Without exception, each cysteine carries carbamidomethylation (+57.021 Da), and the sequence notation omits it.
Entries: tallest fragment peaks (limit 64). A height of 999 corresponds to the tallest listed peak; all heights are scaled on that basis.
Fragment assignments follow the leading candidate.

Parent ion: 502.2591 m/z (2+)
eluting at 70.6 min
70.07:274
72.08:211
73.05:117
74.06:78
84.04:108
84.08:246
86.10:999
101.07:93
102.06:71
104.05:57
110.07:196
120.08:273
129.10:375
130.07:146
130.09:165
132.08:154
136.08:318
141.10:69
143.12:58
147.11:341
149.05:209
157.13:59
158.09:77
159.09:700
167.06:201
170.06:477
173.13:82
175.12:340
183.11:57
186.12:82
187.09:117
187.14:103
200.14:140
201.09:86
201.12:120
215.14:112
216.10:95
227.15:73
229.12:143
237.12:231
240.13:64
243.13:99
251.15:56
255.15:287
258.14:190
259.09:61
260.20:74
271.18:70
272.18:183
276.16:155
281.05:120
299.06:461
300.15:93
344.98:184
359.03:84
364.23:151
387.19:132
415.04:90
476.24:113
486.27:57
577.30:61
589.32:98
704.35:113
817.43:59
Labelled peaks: 147.11 -> y1 +K, 276.16 -> y2 +E, 476.24 -> y4 +AE, 589.32 -> y5 +L, 704.35 -> y6 +D, 817.43 -> y7 +L, 129.10 -> y1-H2O, 130.09 -> y1-NH3, 258.14 -> y2-H2O, 387.19 -> y3-H2O, 272.18 -> a2, 300.15 -> internal-DLA, 84.04 -> imm E-H2O, 84.08 -> imm K-NH3, 86.10 -> imm L/I, 102.06 -> imm E, 159.09 -> imm W
Call: WLDLAEEK 0.99
Elemental formula: C46H70N10O15
Monoisotopic mass: 1002.5022 Da
Mass error: +1.4 ppm
Share of listed intensity explained: 38%
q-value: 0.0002
Taxon: Staphylococcus aureus
Measured neutral mass: 1002.504 Da
Residues whose order the peaks leave open: A5-E6

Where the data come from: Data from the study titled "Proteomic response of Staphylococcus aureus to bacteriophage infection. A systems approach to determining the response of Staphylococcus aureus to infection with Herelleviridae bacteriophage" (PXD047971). The sample is from Staphylococcus aureus. Sample conditions: strain: SA191REV (sequence type 239); material: cells; medium: LB. Digestion of the proteins employed trypsin. The instrument in this experiment was Q Exactive HF.